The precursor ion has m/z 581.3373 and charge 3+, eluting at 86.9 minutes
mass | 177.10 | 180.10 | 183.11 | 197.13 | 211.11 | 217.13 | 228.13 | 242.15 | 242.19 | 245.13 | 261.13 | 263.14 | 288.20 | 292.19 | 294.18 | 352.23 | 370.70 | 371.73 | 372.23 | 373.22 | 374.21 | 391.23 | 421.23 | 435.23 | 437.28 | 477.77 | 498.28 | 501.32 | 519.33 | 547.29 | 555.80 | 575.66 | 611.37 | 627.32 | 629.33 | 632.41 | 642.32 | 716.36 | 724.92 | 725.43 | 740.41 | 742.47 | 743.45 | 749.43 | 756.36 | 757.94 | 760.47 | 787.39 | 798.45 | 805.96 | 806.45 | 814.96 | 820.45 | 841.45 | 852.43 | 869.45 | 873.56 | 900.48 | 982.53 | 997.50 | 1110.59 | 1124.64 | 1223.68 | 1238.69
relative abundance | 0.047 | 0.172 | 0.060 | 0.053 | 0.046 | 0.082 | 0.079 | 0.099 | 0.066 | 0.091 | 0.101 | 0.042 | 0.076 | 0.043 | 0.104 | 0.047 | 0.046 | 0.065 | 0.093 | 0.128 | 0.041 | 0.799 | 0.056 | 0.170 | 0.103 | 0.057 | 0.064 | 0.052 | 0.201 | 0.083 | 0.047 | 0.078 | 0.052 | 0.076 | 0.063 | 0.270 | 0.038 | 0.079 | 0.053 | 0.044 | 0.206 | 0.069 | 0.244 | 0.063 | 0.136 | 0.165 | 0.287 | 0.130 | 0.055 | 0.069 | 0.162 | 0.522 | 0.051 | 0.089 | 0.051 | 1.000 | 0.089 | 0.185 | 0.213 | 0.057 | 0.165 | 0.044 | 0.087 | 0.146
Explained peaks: b2-NH3 (211.11); internal-PF-CO (217.13); b2 (228.13); internal-IQ (242.15); internal-LK (242.19); internal-PF (245.13); y2 (294.18); b6^2+ (370.70); y6-NH3^2+ (372.23); y3-H2O (373.22); y3 (391.23); b7^2+ (435.23); y7^2+ (437.28); b4 (498.28); y4-H2O (501.32); y4 (519.33); b9^2+ (555.80); precursor-NH3^3+ (575.66); b5 (611.37); y5 (632.41); b12^2+ (724.92); b6 (740.41); y6-NH3 (743.45); y12-NH3^2+ (749.43); y12^2+ (757.94); y6 (760.47); b13^2+ (798.45); y13-H2O^2+ (805.96); y13-NH3^2+ (806.45); y13^2+ (814.96); a7 (841.45); b7 (869.45); y7 (873.56); b8 (982.53); b9 (1110.59); b10 (1223.68)
Peptide matches:
- INNRLEEIQLKPFK - 0.99
Chemical formula: C79H132N22O22 | Calculated mass: 1740.9887 Da | Precursor error: +0.8 ppm | Explained intensity: 74% | Species: Aquifex aeolicus | Neutral mass: 1740.990 Da | Order taken from the database: N3-R4

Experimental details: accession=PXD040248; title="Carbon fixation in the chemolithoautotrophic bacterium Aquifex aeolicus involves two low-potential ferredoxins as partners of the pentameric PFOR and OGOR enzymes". Sample: Aquifex aeolicus. Conditions of this sample: strain: VF5; material: cells; medium: SME mineral medium with H2/CO2 and thiosulfate; time: late exponential phase; extract: soluble fraction. The sample was digested using trypsin. Fragmentation by HCD; spectra measured on Q Exactive.